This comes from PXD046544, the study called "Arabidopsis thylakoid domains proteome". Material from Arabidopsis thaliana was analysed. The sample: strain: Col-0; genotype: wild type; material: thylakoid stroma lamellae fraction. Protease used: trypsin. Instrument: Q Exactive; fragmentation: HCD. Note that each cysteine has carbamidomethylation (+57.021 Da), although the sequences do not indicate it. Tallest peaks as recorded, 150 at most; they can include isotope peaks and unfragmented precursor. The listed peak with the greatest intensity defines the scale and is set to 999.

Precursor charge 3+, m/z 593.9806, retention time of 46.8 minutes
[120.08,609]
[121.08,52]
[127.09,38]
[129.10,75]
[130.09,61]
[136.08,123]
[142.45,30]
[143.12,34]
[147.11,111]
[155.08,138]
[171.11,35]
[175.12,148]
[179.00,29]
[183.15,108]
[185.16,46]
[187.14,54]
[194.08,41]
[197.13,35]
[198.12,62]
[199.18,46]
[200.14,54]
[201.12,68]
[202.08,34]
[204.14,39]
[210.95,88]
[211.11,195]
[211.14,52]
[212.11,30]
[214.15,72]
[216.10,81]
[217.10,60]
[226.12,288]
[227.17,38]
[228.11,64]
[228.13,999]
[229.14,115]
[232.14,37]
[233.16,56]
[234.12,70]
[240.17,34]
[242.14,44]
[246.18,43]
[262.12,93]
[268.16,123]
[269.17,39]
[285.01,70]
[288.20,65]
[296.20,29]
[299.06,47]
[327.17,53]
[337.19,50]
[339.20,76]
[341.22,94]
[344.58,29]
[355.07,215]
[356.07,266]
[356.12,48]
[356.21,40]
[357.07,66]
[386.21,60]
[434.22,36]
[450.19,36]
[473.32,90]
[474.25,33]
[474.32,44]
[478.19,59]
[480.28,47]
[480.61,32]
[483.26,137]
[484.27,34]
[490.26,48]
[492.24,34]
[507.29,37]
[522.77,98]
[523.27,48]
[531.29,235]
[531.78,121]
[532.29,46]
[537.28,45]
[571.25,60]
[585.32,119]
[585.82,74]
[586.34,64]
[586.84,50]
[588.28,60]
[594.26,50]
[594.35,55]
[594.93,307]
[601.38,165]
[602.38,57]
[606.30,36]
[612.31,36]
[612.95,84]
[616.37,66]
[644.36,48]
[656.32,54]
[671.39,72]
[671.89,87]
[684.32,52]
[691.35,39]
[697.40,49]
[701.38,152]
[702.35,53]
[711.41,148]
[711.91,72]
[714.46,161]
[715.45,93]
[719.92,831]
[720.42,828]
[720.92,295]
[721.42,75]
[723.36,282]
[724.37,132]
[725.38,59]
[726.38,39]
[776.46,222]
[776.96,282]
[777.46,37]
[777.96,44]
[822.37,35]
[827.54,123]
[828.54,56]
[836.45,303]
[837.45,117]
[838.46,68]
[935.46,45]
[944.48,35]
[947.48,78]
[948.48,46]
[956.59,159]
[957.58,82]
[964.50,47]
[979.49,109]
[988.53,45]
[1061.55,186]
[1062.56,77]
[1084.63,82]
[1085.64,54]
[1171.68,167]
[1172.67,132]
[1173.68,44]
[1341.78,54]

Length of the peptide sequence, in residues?
Number of residues: 16.

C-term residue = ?
K, that is, lysine.

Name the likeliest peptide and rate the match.
FNSGLSLPQLSENFVK - 99%

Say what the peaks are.
147.11 y1 +K; 246.18 y2 +V; 197.13 y3^2 +F; 507.29 y4 +N; 723.36 y6 +SE; 836.45 y7 +L; 964.50 y8 +Q; 1061.55 y9 +P; 531.29 y9^2; 262.12 b2 +FN; 606.30 b6; 944.48 b9 +LPQ; 129.10 y1-H2O; 130.09 y1-NH3; 490.26 y4-NH3; 947.48 y8-NH3; 474.25 y8-NH3^2; 522.77 y9-NH3^2; 588.28 b6-H2O; 701.38 b7-H2O; 702.35 b7-NH3; 234.12 a2; 339.20 LPQ internal; 478.19 SENF internal; 120.08 imm F; 121.08 imm F M+1; 523.27 y9-NH3^2 M+1; 724.37 y6 M+1; 837.45 y7 M+1; 948.48 y8-NH3 M+1; 1062.56 y9 M+1

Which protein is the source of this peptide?
Serine protease SPPA, chloroplastic (SPPA, Q9C9C0), residues 144 to 159.